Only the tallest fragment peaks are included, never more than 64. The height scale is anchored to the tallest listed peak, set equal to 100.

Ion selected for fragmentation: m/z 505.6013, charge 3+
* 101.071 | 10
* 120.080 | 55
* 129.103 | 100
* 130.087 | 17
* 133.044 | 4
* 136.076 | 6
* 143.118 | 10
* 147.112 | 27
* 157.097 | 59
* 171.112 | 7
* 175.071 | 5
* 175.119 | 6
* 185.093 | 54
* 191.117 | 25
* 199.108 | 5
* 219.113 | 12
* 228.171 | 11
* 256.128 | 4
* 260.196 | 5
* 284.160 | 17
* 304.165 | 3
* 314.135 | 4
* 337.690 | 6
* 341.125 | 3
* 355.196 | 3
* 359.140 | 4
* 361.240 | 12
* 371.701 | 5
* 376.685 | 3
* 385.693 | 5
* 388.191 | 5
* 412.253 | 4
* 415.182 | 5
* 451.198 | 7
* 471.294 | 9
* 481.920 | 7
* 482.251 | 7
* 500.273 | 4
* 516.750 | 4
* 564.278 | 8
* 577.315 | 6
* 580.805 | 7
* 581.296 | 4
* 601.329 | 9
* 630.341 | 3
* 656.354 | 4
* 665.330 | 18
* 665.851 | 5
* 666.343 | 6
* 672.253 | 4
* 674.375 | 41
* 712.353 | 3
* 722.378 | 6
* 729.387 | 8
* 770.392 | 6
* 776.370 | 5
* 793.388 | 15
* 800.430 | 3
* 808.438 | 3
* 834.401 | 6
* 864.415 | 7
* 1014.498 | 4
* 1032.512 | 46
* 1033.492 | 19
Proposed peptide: AP[Oxidation]AVKPTC[Carbamidomethyl]PTDTLK (prob. 0.90)
Modifications: oxidation on P2 and carbamidomethylation on C8
Chemical formula: C65H111N17O22S
Matched intensity: 64%
Bond coverage: 11 of 13
Protein match: At2g45180 (At2g45180, Q42044)
Location: 45-58
Explained peaks:
* 101.071 | 10 [unassigned]
* 120.080 | 55 [unassigned]
* 129.103 | 100 [y1-H2O+]
* 130.087 | 17 [y1-NH3+]
* 133.044 | 4 [C(cam) immonium]
* 136.076 | 6 [unassigned]
* 143.118 | 10 [internal AV-CO]
* 147.112 | 27 [y1+]
* 157.097 | 59 [a2+]
* 171.112 | 7 [internal AV]
* 175.071 | 5 [unassigned]
* 175.119 | 6 [unassigned]
* 185.093 | 54 [b2+]
* 191.117 | 25 [unassigned]
* 199.108 | 5 [internal PT]
* 219.113 | 12 [unassigned]
* 228.171 | 11 [internal VK]
* 256.128 | 4 [b3+]
* 260.196 | 5 [y2+]
* 284.160 | 17 [internal P[Oxidation]AV]
* 304.165 | 3 [unassigned]
* 314.135 | 4 [internal PTD]
* 337.690 | 6 [y6++]
* 341.125 | 3 [internal PTC[Carbamidomethyl]-H2O]
* 355.196 | 3 [b4+]
* 359.140 | 4 [internal PTC[Carbamidomethyl]]
* 361.240 | 12 [y3+]
* 371.701 | 5 [unassigned]
* 376.685 | 3 [unassigned]
* 385.693 | 5 [unassigned]
* 388.191 | 5 [unassigned]
* 412.253 | 4 [internal P[Oxidation]AVK]
* 415.182 | 5 [internal PTDT]
* 451.198 | 7 [unassigned]
* 471.294 | 9 [unassigned]
* 481.920 | 7 [y13+++]
* 482.251 | 7 [y13+++ M+1]
* 500.273 | 4 [unassigned]
* 516.750 | 4 [y9++]
* 564.278 | 8 [unassigned]
* 577.315 | 6 [y5+]
* 580.805 | 7 [y10++]
* 581.296 | 4 [unassigned]
* 601.329 | 9 [unassigned]
* 630.341 | 3 [y11++]
* 656.354 | 4 [y6-H2O+]
* 665.330 | 18 [unassigned]
* 665.851 | 5 [y12++]
* 666.343 | 6 [unassigned]
* 672.253 | 4 [unassigned]
* 674.375 | 41 [y6+]
* 712.353 | 3 [unassigned]
* 722.378 | 6 [y13++]
* 729.387 | 8 [unassigned]
* 770.392 | 6 [unassigned]
* 776.370 | 5 [unassigned]
* 793.388 | 15 [unassigned]
* 800.430 | 3 [unassigned]
* 808.438 | 3 [unassigned]
* 834.401 | 6 [y7+]
* 864.415 | 7 [unassigned]
* 1014.498 | 4 [y9-H2O+]
* 1032.512 | 46 [y9+]
* 1033.492 | 19 [unassigned]

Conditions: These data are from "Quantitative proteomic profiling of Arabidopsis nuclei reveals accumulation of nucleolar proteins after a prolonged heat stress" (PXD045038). The origin of the sample is Arabidopsis thaliana. Sample conditions: strain: Col-0; material: seedling nuclei; time: 15-day-old seedlings; medium: MS medium with 1% sucrose; extract: nuclear protein extract. Proteins were digested with trypsin. These spectra were measured on Q Exactive Plus.